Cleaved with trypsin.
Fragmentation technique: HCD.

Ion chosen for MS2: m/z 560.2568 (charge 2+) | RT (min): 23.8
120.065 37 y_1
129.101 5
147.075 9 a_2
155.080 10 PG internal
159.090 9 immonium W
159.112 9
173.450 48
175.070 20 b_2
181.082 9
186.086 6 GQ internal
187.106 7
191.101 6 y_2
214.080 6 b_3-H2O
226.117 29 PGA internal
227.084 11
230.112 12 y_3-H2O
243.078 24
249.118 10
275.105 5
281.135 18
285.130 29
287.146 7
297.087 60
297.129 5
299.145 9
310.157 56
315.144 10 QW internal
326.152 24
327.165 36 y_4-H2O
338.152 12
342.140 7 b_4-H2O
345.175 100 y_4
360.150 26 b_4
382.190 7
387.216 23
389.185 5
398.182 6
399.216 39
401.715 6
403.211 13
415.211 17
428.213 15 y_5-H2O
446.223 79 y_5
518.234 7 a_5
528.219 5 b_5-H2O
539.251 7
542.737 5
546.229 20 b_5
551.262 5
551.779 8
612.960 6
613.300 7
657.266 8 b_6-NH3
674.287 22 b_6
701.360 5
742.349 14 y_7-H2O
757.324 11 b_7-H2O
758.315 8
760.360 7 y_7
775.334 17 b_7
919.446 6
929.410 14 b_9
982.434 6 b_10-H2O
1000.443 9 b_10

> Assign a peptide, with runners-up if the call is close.
* SSGQWQTPGAT (firm)